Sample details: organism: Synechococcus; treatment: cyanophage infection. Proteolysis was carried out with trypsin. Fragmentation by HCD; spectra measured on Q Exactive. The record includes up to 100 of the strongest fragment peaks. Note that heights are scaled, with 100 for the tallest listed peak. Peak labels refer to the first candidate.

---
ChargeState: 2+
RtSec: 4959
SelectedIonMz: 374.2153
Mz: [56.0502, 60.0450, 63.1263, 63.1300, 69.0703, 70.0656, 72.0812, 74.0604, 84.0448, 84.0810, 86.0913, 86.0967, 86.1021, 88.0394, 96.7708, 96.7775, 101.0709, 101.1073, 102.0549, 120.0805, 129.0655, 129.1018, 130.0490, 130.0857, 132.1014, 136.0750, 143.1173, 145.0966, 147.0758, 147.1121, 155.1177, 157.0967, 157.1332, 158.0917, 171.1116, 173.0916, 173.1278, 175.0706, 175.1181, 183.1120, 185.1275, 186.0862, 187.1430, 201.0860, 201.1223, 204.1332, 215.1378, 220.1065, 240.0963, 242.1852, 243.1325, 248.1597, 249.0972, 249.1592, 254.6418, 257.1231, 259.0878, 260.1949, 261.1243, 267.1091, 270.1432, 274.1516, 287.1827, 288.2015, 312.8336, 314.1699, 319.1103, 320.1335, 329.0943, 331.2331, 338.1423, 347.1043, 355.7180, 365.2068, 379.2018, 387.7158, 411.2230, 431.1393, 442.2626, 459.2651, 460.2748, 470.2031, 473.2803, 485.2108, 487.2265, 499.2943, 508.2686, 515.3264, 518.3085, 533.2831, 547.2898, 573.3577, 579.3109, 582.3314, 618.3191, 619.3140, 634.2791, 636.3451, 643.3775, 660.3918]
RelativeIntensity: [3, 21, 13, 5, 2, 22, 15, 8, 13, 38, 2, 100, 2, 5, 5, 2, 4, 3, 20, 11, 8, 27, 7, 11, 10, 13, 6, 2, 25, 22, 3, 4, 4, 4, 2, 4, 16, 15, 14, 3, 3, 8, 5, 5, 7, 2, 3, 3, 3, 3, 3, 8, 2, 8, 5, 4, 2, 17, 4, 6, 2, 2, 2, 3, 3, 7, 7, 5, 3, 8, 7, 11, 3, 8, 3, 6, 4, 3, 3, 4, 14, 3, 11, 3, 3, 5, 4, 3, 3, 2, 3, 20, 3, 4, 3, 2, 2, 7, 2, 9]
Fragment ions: y1 +K (147.1121), y2 +L (260.1949), y3 +A (331.2331), y4 +E (460.2748), y5 +L (573.3577), y5^2 (287.1827), y6 +S (660.3918), b2 +SS (175.0706), y1-H2O (129.1018), y1-NH3 (130.0857), y2-H2O (242.1852), y4-H2O (442.2626), b3-H2O (270.1432), a1 (60.0450), a2 (147.0758), precursor-H2O^2 (365.2068), LEA internal (314.1699), imm E-H2O (84.0448), imm K-NH3 (84.0810), imm L/I (86.0967), imm K (101.1073), imm E (102.0549)
Putative peptide: SSLEALK (99%)
Matched intensity: 49%; Backbone bonds with an ion: 6 of 6; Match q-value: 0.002; Neutral mass: 746.416 Da